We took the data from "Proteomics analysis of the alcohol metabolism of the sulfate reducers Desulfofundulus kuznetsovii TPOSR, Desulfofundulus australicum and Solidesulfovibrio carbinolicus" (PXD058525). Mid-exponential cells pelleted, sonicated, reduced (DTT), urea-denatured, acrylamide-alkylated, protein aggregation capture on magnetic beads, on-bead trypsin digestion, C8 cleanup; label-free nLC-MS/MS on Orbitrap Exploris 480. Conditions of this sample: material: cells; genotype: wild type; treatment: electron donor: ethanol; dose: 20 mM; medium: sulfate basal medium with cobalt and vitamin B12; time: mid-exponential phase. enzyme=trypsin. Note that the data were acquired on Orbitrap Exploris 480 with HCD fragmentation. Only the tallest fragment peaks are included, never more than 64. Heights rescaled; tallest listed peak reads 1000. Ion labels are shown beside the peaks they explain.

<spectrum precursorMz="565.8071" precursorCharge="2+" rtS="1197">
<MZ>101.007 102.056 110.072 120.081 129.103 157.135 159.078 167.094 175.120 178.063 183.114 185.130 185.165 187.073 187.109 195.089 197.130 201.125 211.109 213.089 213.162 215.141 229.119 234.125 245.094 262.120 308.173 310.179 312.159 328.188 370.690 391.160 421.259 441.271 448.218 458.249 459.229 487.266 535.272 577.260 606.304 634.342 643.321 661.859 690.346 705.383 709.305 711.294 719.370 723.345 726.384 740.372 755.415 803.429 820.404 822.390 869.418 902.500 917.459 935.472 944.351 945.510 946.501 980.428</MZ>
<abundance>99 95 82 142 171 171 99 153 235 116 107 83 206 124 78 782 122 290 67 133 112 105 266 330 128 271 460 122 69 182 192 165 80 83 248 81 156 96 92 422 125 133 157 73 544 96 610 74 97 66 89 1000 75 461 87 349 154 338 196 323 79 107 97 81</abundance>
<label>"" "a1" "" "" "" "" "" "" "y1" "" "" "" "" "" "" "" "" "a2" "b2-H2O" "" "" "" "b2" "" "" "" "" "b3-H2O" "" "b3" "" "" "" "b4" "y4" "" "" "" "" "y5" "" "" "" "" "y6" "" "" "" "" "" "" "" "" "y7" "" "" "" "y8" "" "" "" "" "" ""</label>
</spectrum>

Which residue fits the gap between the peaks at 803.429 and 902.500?
The residue mass of valine (V) is 99.068, which matches the gap of 99.071.

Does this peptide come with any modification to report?
No, none.

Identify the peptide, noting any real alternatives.
1) EVVLIEGESR: 0.90

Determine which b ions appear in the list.
b2, b3 and b4.

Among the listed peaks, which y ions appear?
y1, y4, y5, y6, y7 and y8.

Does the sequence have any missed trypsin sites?
Count: 0.